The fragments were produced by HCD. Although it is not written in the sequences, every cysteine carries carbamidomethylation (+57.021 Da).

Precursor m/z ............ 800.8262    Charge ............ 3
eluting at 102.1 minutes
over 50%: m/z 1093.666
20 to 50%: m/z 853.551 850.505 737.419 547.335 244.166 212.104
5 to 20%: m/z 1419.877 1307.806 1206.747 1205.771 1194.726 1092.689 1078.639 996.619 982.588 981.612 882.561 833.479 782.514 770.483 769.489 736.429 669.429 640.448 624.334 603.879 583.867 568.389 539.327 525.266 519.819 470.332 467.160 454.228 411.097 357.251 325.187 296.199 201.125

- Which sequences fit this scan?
  KLLGGVTIAQGGVLPNIQ(+0.98)AVLLPK
Estimated confidence: 0.95
Alternative assignments: nothing close

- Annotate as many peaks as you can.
  244.166,y2
357.251,y3
470.332,y4
640.448,y6
769.489,y7
882.561,y8
996.619,y9
1093.666,y10
547.335,y10 2+
1206.747,y11
603.879,y11 2+
1419.877,y14
568.389,b6
669.429,b7
782.514,b8
853.551,b9
981.612,b10
519.819,b11 2+
1194.726,b13
1307.806,b14
1078.639,b12-NH3
539.327,b12-H2O 2+
201.125,internal-VT
212.104,internal-PN
325.187,internal-LPN
454.228,internal-PNIQ(+0.98)
525.266,internal-PNIQ(+0.98)A
624.334,internal-PNIQ(+0.98)AV

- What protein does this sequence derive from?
  Histone H2A type 1-A (H2AC1, Q96QV6), residues 96 to 119 (other genes whose proteins hold it: 2).